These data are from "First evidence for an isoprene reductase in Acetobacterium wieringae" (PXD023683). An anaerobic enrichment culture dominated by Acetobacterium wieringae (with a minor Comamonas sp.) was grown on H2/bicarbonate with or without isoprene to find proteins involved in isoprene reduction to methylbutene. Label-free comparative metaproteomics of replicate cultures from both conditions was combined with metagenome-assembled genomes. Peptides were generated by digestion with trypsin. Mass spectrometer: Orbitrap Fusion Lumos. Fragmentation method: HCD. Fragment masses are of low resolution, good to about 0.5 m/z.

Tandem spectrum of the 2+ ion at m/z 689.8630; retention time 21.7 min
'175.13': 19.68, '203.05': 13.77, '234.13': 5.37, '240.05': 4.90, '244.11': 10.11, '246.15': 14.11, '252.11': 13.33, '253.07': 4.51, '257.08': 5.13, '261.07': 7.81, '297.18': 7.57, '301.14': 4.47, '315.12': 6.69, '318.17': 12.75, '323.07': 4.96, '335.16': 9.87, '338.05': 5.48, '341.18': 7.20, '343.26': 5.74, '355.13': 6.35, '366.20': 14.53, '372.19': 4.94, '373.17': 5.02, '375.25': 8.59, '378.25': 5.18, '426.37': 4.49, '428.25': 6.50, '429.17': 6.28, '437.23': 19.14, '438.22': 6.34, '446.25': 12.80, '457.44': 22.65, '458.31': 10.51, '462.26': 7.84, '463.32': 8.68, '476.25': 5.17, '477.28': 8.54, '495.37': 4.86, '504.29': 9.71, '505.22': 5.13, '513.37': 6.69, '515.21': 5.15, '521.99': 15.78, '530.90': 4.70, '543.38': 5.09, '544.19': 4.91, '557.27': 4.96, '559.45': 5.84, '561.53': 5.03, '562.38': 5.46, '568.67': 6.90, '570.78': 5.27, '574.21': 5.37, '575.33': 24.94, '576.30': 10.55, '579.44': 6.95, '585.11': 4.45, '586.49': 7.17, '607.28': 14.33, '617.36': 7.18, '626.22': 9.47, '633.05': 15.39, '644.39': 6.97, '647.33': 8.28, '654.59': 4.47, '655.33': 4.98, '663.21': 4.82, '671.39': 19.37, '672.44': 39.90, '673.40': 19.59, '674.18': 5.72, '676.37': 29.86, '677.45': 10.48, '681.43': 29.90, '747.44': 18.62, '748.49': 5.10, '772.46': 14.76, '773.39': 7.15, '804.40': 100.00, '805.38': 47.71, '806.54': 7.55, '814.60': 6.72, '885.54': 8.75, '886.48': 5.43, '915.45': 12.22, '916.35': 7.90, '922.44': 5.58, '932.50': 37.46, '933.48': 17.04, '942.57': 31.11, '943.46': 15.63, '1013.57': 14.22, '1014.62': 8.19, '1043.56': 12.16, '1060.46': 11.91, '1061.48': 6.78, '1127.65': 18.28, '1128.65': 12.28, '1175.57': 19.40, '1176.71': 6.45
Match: GGHNAGIVSEPGRK [almost certain]
PTMs: none | Formula: C57H95N21O19 | Calculated mass: 1377.7113 Da | Precursor mass error: +0.1 ppm | Intensity explained: 26% | Measured neutral mass: 1377.711 Da
What each peak is: 457.44 [y4], 586.49 [y5 +E], 673.40 [y6 +S], 772.46 [y7 +V], 885.54 [y8 +I], 942.57 [y9 +G], 1013.57 [y10 +A], 1127.65 [y11 +N], 633.05 [y12 2+ +H], 252.11 [b3 +GGH], 366.20 [b4 +N], 437.23 [b5 +A], 607.28 [b7 +GI], 922.44 [b10 +VSE], 343.26 [y3-NH3], 655.33 [y6-H2O], 234.13 [b3-H2O], 476.25 [b6-H2O], 477.28 [b6-NH3], 438.22 [b5 isotope], 773.39 [y7 isotope], 886.48 [y8 isotope], 943.46 [y9 isotope], 1014.62 [y10 isotope], 1128.65 [y11 isotope]